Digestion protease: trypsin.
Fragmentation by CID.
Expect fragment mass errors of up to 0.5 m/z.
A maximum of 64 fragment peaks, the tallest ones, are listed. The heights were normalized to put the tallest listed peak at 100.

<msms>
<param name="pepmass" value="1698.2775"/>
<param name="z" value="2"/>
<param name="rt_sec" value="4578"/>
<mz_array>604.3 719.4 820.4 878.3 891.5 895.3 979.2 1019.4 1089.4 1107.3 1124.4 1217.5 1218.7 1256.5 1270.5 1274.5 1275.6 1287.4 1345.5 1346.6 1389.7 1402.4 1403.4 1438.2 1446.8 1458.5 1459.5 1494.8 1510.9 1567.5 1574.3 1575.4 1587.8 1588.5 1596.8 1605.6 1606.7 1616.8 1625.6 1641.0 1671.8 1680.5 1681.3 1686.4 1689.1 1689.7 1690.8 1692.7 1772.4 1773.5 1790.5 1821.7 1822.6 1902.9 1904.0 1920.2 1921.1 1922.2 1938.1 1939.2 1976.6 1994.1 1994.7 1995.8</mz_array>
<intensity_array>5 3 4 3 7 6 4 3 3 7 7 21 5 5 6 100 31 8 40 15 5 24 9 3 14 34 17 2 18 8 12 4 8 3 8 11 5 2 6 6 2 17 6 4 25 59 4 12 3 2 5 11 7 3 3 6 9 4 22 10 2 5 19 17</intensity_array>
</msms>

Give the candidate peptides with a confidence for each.
* DFIQNNYTQYDGDESFLAGPTQATDTLWGK (high)

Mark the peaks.
604.3 -> y5; 719.4 -> y6; 820.4 -> y7; 878.3 -> b7-NH3; 891.5 -> y8; 895.3 -> b7; 979.2 -> b8-NH3; 1019.4 -> y9; 1107.3 -> b9-NH3; 1124.4 -> b9; 1217.5 -> y11; 1218.7 -> y11 13C; 1256.5 -> y12-H2O; 1270.5 -> b10-NH3; 1274.5 -> y12; 1275.6 -> y12 13C; 1287.4 -> b10; 1345.5 -> y13; 1346.6 -> y13 13C; 1389.7 -> y25^2+; 1402.4 -> b11; 1403.4 -> b11 13C; 1446.8 -> y26^2+; 1458.5 -> y14; 1510.9 -> y27^2+; 1567.5 -> y28^2+; 1574.3 -> b13; 1575.4 -> b13 13C; 1587.8 -> y15-H2O; 1588.5 -> y15-NH3; 1605.6 -> y15; 1606.7 -> y15 13C; 1686.4 -> b14-NH3; 1689.1 -> precursor-H2O^2+; 1692.7 -> y16; 1772.4 -> b15-H2O; 1790.5 -> b15; 1821.7 -> y17; 1822.6 -> y17 13C; 1976.6 -> y19-NH3

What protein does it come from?
Formate acetyltransferase (SAMN02745229_02783, A0A1M5ZWD1, Butyrivibrio fibrisolvens), residues 31 to 60.